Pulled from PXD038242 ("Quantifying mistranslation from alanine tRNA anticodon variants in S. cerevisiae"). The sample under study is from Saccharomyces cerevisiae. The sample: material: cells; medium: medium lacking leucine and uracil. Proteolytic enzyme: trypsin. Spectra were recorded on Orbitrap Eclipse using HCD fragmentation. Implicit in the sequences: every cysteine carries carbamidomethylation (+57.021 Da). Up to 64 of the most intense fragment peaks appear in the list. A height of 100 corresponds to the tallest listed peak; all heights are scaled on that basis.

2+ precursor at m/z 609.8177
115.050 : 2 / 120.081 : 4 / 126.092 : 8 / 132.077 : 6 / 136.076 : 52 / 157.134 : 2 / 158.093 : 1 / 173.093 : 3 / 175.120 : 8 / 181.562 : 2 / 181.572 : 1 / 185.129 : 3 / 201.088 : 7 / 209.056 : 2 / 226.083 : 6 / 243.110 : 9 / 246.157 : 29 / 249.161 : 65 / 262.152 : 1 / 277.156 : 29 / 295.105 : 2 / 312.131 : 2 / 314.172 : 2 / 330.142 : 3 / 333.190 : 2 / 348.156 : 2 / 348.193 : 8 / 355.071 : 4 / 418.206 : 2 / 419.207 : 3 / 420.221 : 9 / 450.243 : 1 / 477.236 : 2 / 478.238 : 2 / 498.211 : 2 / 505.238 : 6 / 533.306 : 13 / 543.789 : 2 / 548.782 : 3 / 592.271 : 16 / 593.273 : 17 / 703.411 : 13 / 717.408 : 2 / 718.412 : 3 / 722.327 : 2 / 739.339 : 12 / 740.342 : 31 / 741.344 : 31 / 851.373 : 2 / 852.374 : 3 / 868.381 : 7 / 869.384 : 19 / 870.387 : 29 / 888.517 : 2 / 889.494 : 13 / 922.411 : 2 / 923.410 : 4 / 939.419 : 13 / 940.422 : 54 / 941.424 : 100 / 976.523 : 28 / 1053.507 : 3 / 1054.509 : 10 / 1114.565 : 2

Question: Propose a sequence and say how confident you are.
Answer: NQSWK(ac)LSASR
ID confidence: firm
Other contenders: -

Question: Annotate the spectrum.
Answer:
m/z 175.12: y(1)
m/z 262.15: y(2)
m/z 333.19: y(3)
m/z 420.22: y(4)
m/z 533.31: y(5)
m/z 703.41: y(6)
m/z 889.49: y(7)
m/z 976.52: y(8)
m/z 243.11: b(2)
m/z 330.14: b(3)
m/z 158.09: y(1)-17
m/z 543.79: y(9)-18^2
m/z 226.08: b(2)-17
m/z 312.13: b(3)-18
m/z 498.21: b(4)-18
m/z 126.09: immonium K(ac)-17

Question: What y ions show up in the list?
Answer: y1, y2, y3, y4, y5, y6, y7 and y8.